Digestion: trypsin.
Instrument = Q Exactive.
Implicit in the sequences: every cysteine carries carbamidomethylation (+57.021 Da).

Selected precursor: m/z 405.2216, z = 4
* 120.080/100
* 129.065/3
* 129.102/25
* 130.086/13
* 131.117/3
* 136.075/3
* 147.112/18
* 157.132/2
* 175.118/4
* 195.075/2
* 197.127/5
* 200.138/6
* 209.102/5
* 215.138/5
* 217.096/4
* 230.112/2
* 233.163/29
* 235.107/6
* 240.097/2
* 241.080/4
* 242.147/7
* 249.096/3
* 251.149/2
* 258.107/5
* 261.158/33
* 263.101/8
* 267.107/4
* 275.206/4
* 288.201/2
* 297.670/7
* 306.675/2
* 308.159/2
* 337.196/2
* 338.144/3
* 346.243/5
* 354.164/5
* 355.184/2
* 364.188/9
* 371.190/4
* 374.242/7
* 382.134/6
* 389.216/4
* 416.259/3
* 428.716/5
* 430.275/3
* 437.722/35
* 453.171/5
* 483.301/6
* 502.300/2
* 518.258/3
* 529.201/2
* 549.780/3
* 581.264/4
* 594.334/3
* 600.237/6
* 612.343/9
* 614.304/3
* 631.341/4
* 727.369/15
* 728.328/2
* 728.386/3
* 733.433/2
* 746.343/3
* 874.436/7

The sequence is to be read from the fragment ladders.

At charge 4+, a precursor m/z of 405.2216 gives a neutral mass of 1616.857 Da.

Starting from water plus a proton (19.018), the y series reads from the C-terminus:
y1 147.112: +128.094 = K
y2 275.206: +128.094 = K
y3 346.243: +71.037 = A
y4 483.301: +137.058 = H
y5 612.343: +129.042 = E
y6 727.369: +115.026 = D
y7 874.436: +147.067 = F
Beyond the last y ion, up to the whole peptide (MH+): 743.43 = an open gap

b ladder as read from the N-terminus, with a proton (1.007) as the base:
b2 261.158: +260.151 = tentatively F + L/I, order unknown
b3 374.242: +113.084 = L/I
b4 502.300: +128.058 = Q
b5 631.341: +129.041 = E

Given the precursor mass, the b ion at 631.341 and the y ion at 874.436 break bonds that are 113.09 apart: L/I

The steps fix [260.151 Da]LQELFDEHAKK, where a mass stands for residues that they leave open. Leu and Ile weigh the same, so both are written L.

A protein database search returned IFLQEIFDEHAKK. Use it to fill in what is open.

260.151: IF, 260.152 by calculation
The peptide's calculated mass is 1616.856 Da.

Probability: 0.99
Ions assigned: 120.080: immonium F, 129.102: y1-H2O, 130.086: y1-NH3, 147.112: y1, 200.138: int. AK, 209.102: int. HA, 230.112: int. QE-CO, 233.163: a2, 235.107: int. FD-CO, 240.097: int. QE-H2O, 242.147: int. LQ, 249.096: int. EH-H2O, 258.107: int. QE, 261.158: b2, 263.101: int. FD, 267.107: int. EH, 275.206: y2, 297.670: y5-H2O++, 306.675: y5++, 337.196: int. HAK, 338.144: int. EHA, 346.243: y3, 355.184: y6-H2O++, 364.188: y6++, 371.190: int. LQE, 374.242: b3, 382.134: int. DEH, 389.216: int. FLQ, 428.716: y7-H2O++, 437.722: y7++, 453.171: int. DEHA, 483.301: y4, 502.300: b4, 518.258: int. FLQE, 529.201: int. FDEH, 549.780: y9-H2O++, 594.334: y5-H2O, 612.343: y5, 614.304: y10-NH3++, 631.341: b5, 727.369: y6, 874.436: y7